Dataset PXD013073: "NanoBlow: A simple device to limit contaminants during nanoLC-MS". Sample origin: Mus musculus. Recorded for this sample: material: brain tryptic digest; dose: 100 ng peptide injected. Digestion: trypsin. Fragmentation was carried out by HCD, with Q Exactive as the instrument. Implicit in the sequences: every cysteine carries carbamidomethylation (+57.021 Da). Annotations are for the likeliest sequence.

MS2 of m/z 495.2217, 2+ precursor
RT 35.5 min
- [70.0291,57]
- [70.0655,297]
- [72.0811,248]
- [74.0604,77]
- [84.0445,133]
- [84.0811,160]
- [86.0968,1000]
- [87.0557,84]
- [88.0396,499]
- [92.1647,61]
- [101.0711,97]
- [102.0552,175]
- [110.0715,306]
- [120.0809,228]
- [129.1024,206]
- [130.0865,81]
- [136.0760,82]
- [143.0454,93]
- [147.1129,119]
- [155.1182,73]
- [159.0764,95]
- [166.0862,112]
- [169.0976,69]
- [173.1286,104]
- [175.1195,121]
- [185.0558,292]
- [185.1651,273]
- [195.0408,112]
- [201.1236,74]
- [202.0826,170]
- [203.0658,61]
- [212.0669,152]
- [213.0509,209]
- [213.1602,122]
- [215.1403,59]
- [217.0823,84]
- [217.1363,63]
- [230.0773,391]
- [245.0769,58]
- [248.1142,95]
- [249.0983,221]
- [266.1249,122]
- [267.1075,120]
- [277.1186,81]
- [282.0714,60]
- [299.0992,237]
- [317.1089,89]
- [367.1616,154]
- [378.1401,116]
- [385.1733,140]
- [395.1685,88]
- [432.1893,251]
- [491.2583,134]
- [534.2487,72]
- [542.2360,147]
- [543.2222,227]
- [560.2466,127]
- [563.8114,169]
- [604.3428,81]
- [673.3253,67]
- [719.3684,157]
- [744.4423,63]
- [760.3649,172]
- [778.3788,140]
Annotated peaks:
84.0445,immonium E-H2O
86.0968,immonium L/I
87.0557,immonium N
88.0396,a1
101.0711,immonium Q
102.0552,immonium E
110.0715,immonium H
120.0809,immonium F
166.0862,y1
173.1286,int(SI-CO)
201.1236,int(SI)
202.0826,a2
212.0669,b2-H2O
213.0509,b2-NH3
230.0773,b2
249.0983,int(HE-H2O)
266.1249,int(QH)
267.1075,int(HE)
277.1186,y2-H2O
299.0992,b3-H2O
317.1089,b3
395.1685,int(QHE)
432.1893,y3
542.2360,y4-H2O
543.2222,y4-NH3
560.2466,y4
673.3253,y5
760.3649,y6
Putative peptide: DNSIQHEF
Confidence: 99%
Mods: none
Elemental formula: C42H60N12O16
Precursor mass error: +3.9 ppm
Matched intensity: 57%
Protein's organism: Mus musculus
Precursor neutral mass: 988.429 Da
Residues whose order the peaks leave open: D1-N2, H6-E7